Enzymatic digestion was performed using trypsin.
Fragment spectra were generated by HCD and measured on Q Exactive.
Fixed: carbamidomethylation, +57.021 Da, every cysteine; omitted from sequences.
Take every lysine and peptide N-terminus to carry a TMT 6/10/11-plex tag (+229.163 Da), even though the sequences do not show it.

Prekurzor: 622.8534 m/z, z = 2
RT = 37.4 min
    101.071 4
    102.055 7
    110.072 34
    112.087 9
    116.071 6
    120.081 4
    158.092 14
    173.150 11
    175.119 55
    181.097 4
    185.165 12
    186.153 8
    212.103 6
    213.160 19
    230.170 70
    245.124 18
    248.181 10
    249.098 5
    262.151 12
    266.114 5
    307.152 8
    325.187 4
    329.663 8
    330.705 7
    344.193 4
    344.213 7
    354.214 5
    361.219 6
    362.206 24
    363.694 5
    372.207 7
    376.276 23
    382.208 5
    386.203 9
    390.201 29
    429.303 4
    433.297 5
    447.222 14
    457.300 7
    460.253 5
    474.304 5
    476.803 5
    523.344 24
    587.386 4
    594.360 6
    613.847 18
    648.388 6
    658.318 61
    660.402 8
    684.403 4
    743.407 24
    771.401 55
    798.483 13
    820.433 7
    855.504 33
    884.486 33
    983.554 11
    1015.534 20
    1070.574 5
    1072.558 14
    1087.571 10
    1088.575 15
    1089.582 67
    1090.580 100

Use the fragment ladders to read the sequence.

Precursor: m/z 622.8534; charge: 2+; neutral mass: 1243.692 Da.

y series, C-terminal residue first, counted from water plus a proton (19.018):
y1 175.119: +156.101 = R
y2 262.151: +87.032 = S
y3 361.219: +99.068 = V
y4 474.304: +113.085 = L/I
y5 587.386: +113.082 = L/I
y7 798.483: +211.097 = tentatively N + P, order unknown
y8 855.504: +57.021 = G
Delta (MH+ - last y): 389.20 = C(+57.02) with the terminal +229.16

b series read N-terminus first; origin at a proton (1.007):
b1 390.201: +389.194 = C(+57.02) with the terminal +229.16
b2 447.222: +57.021 = G
b4 658.318: +211.096 = tentatively N + P, order unknown
b5 771.401: +113.083 = L/I
b6 884.486: +113.085 = L/I
b7 983.554: +99.068 = V
From the last b ion up to MH+ less water: 243.13 = tentatively R + S, order unknown

Reading, N- to C-terminus: CG[211.096 Da]LLVSR (unresolved stretches are given as masses). Mass does not tell L from I, so L stands for either.

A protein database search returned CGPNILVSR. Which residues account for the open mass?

The gap of 211.096 is PN, calculated 211.096.
Calculated mass 1243.691 Da; observed 1243.692 Da.

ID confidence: 99%
Labelled peaks: y1 175.12; y2 262.15; y3 361.22; y4 474.30; y5 587.39; y7 798.48; y8 855.50; b1 390.20; b2 447.22; b4 658.32; b5 771.40; b6 884.49; b7 983.55; y1-NH3 158.09; y2-NH3 245.12; y3-NH3 344.19; y6-NH3 684.40; a1 362.21; a5 743.41; parent-H2O++ 613.85; internal-PNI 325.19; internal-GPNI 382.21; imm(R-NH3) 112.09; intact tag 230.17